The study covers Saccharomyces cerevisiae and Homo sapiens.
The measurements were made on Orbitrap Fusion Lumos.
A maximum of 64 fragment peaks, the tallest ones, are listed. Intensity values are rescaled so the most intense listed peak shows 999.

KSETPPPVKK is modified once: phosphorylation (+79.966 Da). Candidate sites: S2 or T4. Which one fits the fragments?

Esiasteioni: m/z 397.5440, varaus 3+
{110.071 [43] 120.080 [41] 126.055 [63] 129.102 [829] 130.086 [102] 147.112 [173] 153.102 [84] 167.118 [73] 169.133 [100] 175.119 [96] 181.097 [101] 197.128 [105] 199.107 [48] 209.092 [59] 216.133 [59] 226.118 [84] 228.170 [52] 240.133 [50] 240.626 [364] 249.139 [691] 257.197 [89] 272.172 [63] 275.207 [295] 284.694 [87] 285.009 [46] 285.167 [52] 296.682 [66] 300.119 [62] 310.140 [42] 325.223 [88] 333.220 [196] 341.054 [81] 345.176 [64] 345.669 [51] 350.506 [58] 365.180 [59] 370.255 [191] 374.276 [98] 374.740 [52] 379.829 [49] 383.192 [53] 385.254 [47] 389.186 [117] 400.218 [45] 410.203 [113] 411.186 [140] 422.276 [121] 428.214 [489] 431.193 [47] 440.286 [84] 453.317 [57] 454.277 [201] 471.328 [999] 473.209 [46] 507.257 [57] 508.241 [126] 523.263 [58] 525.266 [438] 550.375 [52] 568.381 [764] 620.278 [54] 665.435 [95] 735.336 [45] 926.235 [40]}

Compatible with b2 at 216.133 and b3 at 345.176: T4. Not compatible: S2. Answer: T4 (KSET(ph)PPPVKK).

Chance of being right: 0.99
Peak labels:
m/z 471.33: y4
m/z 129.10: y1-H2O
m/z 568.38: y5
m/z 428.21: b4-H3PO4
m/z 525.27: b5-H3PO4
m/z 275.21: y2
m/z 333.22: y6²⁺
m/z 147.11: y1
m/z 422.28: int. PPVK
m/z 197.13: int. PV
m/z 130.09: y1-NH3
m/z 169.13: int. PV-CO
m/z 374.28: y3
m/z 665.44: y6
m/z 257.20: y2-H2O
m/z 325.22: int. PVK
m/z 284.69: y5²⁺
m/z 345.18: b3
m/z 216.13: b2
m/z 453.32: y4-H2O
m/z 374.74: y7-H3PO4²⁺
m/z 228.17: int. VK
m/z 199.11: b2-NH3